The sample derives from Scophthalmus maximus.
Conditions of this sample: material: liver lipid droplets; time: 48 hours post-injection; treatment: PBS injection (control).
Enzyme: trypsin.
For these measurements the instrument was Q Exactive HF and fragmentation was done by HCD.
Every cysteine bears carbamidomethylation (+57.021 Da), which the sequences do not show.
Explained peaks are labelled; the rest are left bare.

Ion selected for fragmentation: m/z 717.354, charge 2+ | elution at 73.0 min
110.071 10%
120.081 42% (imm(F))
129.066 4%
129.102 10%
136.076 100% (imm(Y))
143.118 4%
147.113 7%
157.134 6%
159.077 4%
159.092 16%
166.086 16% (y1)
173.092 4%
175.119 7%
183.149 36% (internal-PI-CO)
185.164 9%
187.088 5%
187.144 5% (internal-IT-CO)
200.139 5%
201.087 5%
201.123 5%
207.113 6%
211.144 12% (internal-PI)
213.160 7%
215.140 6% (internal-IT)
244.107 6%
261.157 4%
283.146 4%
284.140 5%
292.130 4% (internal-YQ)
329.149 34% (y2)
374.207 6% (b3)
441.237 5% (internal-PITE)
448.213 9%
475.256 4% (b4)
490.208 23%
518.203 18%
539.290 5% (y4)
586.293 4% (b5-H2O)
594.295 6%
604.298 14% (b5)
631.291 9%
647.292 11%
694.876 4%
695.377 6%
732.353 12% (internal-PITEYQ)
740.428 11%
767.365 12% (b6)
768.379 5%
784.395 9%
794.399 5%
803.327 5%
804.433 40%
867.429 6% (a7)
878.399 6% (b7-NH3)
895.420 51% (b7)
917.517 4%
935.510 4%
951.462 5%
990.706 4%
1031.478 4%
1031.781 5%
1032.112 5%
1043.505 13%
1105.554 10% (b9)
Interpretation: YPITEYQPIYF (prob. 99%)
PTMs: none | Formula: C72H96N12O19 | Monoisotopic mass: 1432.6915 Da | Matched intensity: 54% | Bonds covered: 7 of 10 | Observed mass: 1432.693 Da | Residues whose order the peaks leave open: Y1-I3, P8-I9